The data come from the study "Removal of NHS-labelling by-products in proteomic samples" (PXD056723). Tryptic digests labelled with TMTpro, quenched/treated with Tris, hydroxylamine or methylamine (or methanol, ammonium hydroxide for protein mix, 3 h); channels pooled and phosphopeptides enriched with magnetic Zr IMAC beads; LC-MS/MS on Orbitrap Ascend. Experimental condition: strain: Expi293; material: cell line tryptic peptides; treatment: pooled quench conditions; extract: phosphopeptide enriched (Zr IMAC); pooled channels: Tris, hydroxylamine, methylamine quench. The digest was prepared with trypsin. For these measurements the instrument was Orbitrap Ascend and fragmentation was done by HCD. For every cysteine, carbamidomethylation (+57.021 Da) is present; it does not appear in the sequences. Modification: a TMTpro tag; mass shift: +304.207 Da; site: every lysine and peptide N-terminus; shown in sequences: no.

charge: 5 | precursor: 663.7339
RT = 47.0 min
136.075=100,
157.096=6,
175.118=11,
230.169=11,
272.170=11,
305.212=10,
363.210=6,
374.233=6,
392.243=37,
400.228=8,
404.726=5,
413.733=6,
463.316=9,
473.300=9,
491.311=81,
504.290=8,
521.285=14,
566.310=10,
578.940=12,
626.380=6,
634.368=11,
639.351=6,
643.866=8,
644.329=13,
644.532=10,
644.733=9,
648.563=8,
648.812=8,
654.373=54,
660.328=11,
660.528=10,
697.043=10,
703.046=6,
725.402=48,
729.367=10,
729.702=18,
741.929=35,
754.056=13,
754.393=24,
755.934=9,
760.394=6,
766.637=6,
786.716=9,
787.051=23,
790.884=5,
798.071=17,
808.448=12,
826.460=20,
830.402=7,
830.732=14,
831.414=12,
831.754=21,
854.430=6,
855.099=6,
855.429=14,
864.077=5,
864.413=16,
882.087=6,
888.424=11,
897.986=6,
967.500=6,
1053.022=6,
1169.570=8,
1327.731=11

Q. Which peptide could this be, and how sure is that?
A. SVYATMGDHENRS(ph)PVKEPVEQPR [secure, 99%]

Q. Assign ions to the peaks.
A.
- 175.118: y1
- 272.170: y2
- 400.228: y3
- 854.430: y7
- 643.866: y8 2+
- 741.929: y10 2+
- 729.367: y15 3+
- 786.716: y17 3+
- 830.402: y18 3+
- 392.243: b1
- 491.311: b2
- 654.373: b3
- 826.460: b5
- 473.300: b2-H2O
- 808.448: b5-H2O
- 463.316: a2
- 626.380: a3
- 660.328: precursor-NH3 5+
- 136.075: Imm-Y
- 305.212: cleaved tag
- 660.528: precursor-NH3 5+ M+1
- 729.702: y15 3+ M+1
- 787.051: y17 3+ M+1
- 830.732: y18 3+ M+1

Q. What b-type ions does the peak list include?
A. b1, b2, b3 and b5.

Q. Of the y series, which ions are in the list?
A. y1, y2, y3, y7, y8, y10, y15, y17 and y18.